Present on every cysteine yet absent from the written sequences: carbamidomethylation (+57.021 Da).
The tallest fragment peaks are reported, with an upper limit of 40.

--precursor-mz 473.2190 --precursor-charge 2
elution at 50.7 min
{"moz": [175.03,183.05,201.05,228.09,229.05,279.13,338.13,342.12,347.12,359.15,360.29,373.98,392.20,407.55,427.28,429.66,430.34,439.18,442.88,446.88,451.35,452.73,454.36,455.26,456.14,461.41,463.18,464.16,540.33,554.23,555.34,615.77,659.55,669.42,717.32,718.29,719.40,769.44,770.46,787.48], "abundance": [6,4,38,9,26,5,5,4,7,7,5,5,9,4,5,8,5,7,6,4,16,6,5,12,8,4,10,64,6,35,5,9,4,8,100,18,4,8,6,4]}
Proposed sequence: DLYDTYR (0.99)
Mods: none
Matched intensity: 64%
Protein match: Histidinol-phosphatase (HNR31_000012, A0A7V9Z3E1)
Organism: Thermaerobacillus caldiproteolyticus
Precursor neutral mass: 944.423 Da
Residues the ladder does not order: D1-L2
Identified fragments:
175.03	y1
338.13	y2
439.18	y3
554.23	y4
717.32	y5
359.15	y5^2+
229.05	b2
392.20	b3
201.05	a2
464.16	parent-H2O^2+
555.34	y4 iso1
718.29	y5 iso1

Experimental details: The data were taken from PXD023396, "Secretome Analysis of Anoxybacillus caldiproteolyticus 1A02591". This one is from Thermaerobacillus caldiproteolyticus. Conditions of this sample: strain: 1A02591; material: culture supernatant (secretome); medium: casein medium (0.3% casein, 0.2% yeast extract, artificial seawater, pH 7.5); time: 12 h growth at 55°C; extract: TCA/acetone precipitated proteins, trypsin digest; genome: JAEILW000000000. Digestion of the proteins employed trypsin. Instrument and fragmentation method: LTQ Orbitrap Elite, CID. Fragment m/z values are accurate only to about 0.5.